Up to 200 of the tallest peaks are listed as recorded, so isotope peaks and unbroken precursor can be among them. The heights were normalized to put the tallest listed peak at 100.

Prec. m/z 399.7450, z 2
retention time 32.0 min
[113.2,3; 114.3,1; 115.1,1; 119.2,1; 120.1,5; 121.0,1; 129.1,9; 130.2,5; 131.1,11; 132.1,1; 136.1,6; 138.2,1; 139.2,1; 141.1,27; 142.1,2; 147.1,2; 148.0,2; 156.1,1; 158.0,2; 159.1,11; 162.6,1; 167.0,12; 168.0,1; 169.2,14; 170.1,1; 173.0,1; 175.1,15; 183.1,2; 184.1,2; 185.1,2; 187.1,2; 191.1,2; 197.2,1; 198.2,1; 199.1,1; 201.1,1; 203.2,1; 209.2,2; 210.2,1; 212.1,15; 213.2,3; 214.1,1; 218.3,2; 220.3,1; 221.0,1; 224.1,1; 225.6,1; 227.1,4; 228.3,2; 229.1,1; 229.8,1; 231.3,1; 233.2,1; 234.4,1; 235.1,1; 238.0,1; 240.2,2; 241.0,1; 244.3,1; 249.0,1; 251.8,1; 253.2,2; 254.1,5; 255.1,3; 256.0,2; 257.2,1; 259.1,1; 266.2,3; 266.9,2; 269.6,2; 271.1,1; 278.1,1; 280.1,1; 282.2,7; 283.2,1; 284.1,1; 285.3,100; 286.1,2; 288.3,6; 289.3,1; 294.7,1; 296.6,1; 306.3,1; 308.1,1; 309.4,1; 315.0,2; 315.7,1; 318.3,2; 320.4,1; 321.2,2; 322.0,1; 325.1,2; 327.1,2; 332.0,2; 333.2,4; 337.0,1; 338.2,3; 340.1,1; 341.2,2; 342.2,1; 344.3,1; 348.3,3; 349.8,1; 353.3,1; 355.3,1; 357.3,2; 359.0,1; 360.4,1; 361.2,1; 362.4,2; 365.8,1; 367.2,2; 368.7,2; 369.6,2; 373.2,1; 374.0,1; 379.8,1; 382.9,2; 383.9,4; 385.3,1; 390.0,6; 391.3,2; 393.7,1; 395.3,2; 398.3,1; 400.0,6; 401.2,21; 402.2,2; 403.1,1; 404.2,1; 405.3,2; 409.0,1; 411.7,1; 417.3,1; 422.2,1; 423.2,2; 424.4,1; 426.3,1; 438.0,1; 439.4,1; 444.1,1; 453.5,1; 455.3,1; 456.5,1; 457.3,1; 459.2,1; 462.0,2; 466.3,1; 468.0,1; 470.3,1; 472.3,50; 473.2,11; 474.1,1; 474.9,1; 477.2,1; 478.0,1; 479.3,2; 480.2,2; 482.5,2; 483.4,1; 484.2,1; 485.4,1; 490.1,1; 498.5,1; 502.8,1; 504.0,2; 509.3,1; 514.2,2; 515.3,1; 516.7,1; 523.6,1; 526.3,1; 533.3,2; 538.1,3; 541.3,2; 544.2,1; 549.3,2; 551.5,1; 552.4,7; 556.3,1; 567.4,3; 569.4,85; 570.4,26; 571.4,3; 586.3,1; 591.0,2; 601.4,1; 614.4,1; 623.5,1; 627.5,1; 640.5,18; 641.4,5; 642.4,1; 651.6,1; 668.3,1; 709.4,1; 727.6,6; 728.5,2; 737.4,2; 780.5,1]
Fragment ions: a2 = 131.1; b2-H2O = 141.1; y1-NH3 = 158.0; b2 = 159.1; y1 = 175.1; b3-H2O = 212.1; y5++ = 285.3; y2 = 288.3; y4 = 472.3; y4 isotope = 473.2; y5-NH3 = 552.4; y5 = 569.4; y5 isotope = 570.4; y6 = 640.5; y6 isotope = 641.4
Best candidate: ASAPAILR - 0.99
Elemental formula: C35H63N11O10
Explained intensity: 53%
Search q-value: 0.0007
Protein: Gamma-glutamyl phosphate reductase (proA, A9W6Q2)
Protein positions: 55-62
Neutral mass: 797.475 Da
Stretches of unproven order: A1-S2, A5-I6

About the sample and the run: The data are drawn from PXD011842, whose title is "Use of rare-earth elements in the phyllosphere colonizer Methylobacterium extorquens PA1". Species sampled: Methylorubrum extorquens PA1. Sample conditions: strain: PA1; material: bacterial cells. The digest was prepared with trypsin. The spectra come from Orbitrap Fusion, and fragmentation was by HCD. Expect fragment mass errors of up to 0.5 m/z.